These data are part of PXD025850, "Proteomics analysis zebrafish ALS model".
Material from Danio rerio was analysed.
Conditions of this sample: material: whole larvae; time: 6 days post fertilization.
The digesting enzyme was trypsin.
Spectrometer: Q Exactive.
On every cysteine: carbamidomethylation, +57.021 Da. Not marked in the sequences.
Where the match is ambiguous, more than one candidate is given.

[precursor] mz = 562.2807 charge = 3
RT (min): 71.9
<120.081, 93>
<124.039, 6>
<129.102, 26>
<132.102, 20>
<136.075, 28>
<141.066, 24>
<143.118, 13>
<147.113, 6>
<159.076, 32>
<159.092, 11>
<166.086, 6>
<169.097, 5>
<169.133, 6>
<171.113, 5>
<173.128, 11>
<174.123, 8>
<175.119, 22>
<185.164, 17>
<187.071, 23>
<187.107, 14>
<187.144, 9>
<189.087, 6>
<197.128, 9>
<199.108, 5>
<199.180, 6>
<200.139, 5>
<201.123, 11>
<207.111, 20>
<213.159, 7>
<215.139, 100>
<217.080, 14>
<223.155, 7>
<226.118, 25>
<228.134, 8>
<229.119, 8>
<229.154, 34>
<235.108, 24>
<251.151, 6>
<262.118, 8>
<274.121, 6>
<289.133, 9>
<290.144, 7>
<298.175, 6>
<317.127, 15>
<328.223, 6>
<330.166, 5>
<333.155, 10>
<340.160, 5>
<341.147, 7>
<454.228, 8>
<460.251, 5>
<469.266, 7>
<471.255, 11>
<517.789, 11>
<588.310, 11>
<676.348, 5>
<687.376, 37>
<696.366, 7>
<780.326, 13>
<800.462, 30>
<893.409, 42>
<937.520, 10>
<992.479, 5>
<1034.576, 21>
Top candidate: GEFSETPHIVQAVDR (0.99)
Formula: C73H113N21O25
Calculated monoisotopic mass: 1683.8216 Da
Precursor error: -0.8 ppm
Share of listed intensity explained: 32%
Backbone bonds with an ion: 10 of 14
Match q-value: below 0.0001
From protein: Titin isoform X1 (ttn.2, A0AC58GHF7)
Species: Danio rerio
Measured neutral mass: 1683.820 Da
Stretches of unproven order: G1-E2, S4-T6, A12-V13
Explained peaks:
| m/z | ion |
|---|---|
| 120.08 | immonium F |
| 687.38 | y6 |
| 159.08 | a2 |
| 800.46 | y7 |
| 187.07 | b2 |
| 175.12 | y1 |
| 1034.58 | y9 |
| 517.79 | y9++ |
| 588.31 | y5 |
| 937.52 | y8 |
| 290.14 | y2 |
| 469.27 | y8++ |
| 676.35 | y12++ |
| 460.25 | y4 |